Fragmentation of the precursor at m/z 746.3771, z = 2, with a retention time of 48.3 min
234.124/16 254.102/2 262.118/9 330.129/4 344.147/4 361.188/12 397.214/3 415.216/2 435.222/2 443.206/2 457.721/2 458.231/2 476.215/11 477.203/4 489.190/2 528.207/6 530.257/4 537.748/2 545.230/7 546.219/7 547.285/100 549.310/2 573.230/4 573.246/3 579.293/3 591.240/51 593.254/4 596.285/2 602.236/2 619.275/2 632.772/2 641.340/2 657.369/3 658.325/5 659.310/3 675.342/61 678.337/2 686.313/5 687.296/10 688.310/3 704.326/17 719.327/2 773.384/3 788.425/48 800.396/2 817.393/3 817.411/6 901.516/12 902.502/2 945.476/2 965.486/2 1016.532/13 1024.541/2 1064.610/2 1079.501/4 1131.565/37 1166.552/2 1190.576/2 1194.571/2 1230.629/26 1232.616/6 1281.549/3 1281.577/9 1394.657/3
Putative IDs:
- (cam)-GFVDDIIQPSSTR [possible, 60%]
Precursor neutral mass: 1490.740 Da
Ion assignments: a2 234.124, b2 262.118, int(VDD) 330.129, int(DDI) 344.147, b3 361.188, b4 476.215, y5-NH3 530.257, y5 547.285, b5-H2O 573.230, b5 591.240, y6 675.342, b6-H2O 686.313, b6 704.326, y7 788.425, b7 817.411, y8 901.516, b8 945.476, y9 1016.532, y10 1131.565, y11 1230.629

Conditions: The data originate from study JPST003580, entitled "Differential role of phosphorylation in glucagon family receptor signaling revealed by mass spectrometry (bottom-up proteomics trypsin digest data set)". The sample comes from Homo sapiens. Sample conditions: strain: FreeStyle 293-F; material: cells; treatment: vehicle (DMSO); time: 10 min. The proteins were cleaved with trypsin.